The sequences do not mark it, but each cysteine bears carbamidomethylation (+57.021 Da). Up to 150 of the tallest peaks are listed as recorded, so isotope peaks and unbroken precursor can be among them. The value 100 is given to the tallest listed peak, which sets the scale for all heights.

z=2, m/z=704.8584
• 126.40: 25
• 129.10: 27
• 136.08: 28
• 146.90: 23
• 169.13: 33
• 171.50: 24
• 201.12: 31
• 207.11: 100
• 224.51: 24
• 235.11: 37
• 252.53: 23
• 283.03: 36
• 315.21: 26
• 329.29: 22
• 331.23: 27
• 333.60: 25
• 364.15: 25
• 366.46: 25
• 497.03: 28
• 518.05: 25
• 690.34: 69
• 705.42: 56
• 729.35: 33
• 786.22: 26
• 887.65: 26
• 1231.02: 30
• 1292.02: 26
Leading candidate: SFEVQKPPFDSK [90%]
Modified residues: none; Precursor error: -0.8 ppm; Cleavages seen: 3 of 11; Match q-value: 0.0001; Source protein: NADPH--cytochrome P450 reductase (POR, A0A671WTI9); Location: 313-324
Peak assignments: 129.10 y1-18; 207.11 a2; 235.11 b2; 364.15 b3; 690.34 y6

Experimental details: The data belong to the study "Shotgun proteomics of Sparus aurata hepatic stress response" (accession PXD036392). The sample is from Sparus aurata. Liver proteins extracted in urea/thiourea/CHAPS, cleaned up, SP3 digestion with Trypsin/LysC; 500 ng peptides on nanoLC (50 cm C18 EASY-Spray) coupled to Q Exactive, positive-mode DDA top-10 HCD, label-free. Experimental condition: material: liver; trial: hypoxia; time: 48 h. Proteolysis was carried out with trypsin. Spectrometer: Q Exactive.